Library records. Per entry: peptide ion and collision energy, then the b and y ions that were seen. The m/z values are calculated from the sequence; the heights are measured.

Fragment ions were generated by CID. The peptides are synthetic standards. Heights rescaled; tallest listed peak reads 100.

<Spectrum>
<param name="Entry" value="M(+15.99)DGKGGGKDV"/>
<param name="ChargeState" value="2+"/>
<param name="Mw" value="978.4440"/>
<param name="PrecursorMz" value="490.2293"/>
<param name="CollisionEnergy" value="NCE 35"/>
<mz_array>233.11 263.07 320.09 359.20 361.21 374.18 416.71 418.23 431.69 448.19 475.25 505.21 532.27 562.23 619.25 660.37 717.39 747.35 832.42</mz_array>
<intensity_array>18 22 8 18 3 25 3 11 100 9 8 3 32 1 4 4 37 24 4</intensity_array>
<ion>"y2" "b2" "b3" "y8(2+)" "y3" "b8(2+)" "y9(2+)" "y4" "b9(2+)" "b4" "y5" "b5" "y6" "b6" "b7" "y7" "y8" "b8" "y9"</ion>
</Spectrum>

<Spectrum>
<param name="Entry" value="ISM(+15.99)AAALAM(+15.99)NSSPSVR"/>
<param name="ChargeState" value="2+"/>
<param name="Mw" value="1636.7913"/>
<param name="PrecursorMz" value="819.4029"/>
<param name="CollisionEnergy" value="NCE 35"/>
<mz_array>274.19 348.16 361.22 419.20 447.21 458.27 490.23 545.30 561.27 610.31 632.34 645.83 674.35 719.34 745.39 746.38 762.86 892.43 893.41 964.45 1006.47 1077.54 1093.50 1148.57 1180.53 1219.61 1277.59 1290.65 1364.62 1463.69</mz_array>
<intensity_array>2 2 2 2 1 100 7 46 17 5 21 2 25 10 17 27 6 15 38 56 13 36 34 29 52 7 2 8 2 14</intensity_array>
<ion>"y2" "b3" "y3" "b4" "y8(2+)" "y4" "b5" "y5" "b6" "y12(2+)" "y6" "y13(2+)" "b7" "y14(2+)" "b8" "y7" "y15(2+)" "b9" "y8" "y9" "b10" "y10" "b11" "y11" "b12" "y12" "b13" "y13" "b14" "b15"</ion>
</Spectrum>

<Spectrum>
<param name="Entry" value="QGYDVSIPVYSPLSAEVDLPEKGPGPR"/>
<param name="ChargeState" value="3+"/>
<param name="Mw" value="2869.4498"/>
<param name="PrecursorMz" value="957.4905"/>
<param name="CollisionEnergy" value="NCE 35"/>
<mz_array>563.25 611.36 647.34 763.36 831.45 837.46 874.96 950.54 1054.55 1111.10 1154.61 1204.15 1261.66 1343.19</mz_array>
<intensity_array>2 2 2 9 4 4 6 2 100 17 49 13 9 2</intensity_array>
<ion>"b5" "y6" "y12(2+)" "b7" "y16(2+)" "y8" "y17(2+)" "y9" "y20(2+)" "y21(2+)" "y22(2+)" "y23(2+)" "y24(2+)" "y25(2+)"</ion>
</Spectrum>

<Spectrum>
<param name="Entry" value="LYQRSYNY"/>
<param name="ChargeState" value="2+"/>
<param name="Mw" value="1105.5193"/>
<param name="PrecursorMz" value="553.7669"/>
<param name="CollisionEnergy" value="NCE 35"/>
<mz_array>182.08 277.15 296.12 405.21 406.21 415.69 459.19 463.23 497.22 561.31 648.35 702.32 811.41 830.38 925.45 993.44</mz_array>
<intensity_array>17 26 27 7 9 3 7 100 28 11 11 21 58 87 38 6</intensity_array>
<ion>"y1" "b2" "y2" "b3" "b6(2+)" "y6(2+)" "y3" "b7(2+)" "y7(2+)" "b4" "b5" "y5" "b6" "y6" "b7" "y7"</ion>
</Spectrum>